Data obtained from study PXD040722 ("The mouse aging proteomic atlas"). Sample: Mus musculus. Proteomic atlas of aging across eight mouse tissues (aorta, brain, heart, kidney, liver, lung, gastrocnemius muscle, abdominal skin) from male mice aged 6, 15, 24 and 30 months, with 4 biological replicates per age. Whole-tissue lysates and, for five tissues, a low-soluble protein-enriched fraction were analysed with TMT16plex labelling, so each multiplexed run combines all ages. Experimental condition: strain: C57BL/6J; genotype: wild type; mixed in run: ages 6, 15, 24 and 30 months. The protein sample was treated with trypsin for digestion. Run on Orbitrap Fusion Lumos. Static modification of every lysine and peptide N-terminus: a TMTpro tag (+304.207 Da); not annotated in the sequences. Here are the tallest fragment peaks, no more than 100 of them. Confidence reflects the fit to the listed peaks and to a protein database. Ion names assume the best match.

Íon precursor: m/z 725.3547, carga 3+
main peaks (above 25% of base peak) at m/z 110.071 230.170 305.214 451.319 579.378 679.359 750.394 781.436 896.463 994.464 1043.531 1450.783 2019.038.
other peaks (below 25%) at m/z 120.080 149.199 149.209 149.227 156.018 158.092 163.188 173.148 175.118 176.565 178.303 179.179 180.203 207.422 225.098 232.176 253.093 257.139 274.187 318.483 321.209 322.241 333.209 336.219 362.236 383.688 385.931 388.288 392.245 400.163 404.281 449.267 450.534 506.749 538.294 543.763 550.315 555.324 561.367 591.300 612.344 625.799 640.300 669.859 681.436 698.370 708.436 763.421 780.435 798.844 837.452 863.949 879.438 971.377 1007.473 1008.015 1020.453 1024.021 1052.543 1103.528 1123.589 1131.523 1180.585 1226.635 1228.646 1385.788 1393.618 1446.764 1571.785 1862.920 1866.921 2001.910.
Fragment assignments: 451.32 is y1 +K, 579.38 is y2 +Q, 781.44 is y4 +SD, 896.46 is y5 +D, 1043.53 is y6 +F, 1180.59 is y7 +H, 392.25 is b1 +S, 449.27 is b2 +G, 550.32 is b3 +T, 679.36 is b4 +E, 750.39 is b5 +A, 879.44 is b6 +E, 994.46 is b7 +D, 1131.52 is b8 +H, 1393.62 is b10 +FD, 561.37 is y2-H2O, 763.42 is y4-H2O, 1103.53 is a8, 225.10 is int. DH-CO, 253.09 is int. DH, 400.16 is int. DHF, 110.07 is immonium H, 120.08 is immonium F, 305.21 is intact tag
Assignment: SGTEAEDHFDSDQK - 0.99
Formula: C79[13C]14H142N20[15N]4O35; Error: +0.1 ppm; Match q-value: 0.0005; Protein: Hormone-sensitive lipase (Lipe, P54310); Location: 486-499; Organism: Mus musculus; Neutral mass: 2173.042 Da; Cleavage: one end was not made by the enzyme; Residues whose order the peaks leave open: S11-D12